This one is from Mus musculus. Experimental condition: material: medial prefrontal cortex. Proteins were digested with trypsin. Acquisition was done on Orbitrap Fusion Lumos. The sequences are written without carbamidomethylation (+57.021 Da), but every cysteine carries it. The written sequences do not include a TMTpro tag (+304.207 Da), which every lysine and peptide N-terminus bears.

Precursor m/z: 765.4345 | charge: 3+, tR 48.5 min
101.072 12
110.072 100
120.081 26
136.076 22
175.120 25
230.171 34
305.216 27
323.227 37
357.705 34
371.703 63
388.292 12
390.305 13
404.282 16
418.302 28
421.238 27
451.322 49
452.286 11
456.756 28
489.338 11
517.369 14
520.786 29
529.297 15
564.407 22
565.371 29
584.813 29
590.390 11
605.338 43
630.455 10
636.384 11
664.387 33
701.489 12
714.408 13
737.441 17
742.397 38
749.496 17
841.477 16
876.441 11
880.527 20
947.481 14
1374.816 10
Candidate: WNHVAQQFVMGQLK
Probability: 0.99
Competing matches: n/a
Modified residues: only the fixed ones
Chemical formula: C93[13C]14H166N24[15N]4O25S
Bond coverage: 10 of 13
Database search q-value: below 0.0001
From protein: Fatty acid desaturase 3 (Fads3, Q9JJE7)
Residues: 199-212
Order taken from the database: W1-N2, F8-V9, G11-Q12
Annotated peaks:
ion	m/z
y1 +K	451.32
y2 +L	564.41
y4 +GQ	749.50
y5 +M	880.53
b2 +WN	605.34
b3 +H	742.40
b3^2	371.70
b4 +V	841.48
b4^2	421.24
b5^2 +A	456.76
b6^2 +Q	520.79
b7^2 +Q	584.81
a3	714.41
imm. Q	101.07
imm. H	110.07
imm. F	120.08
tag ion	305.22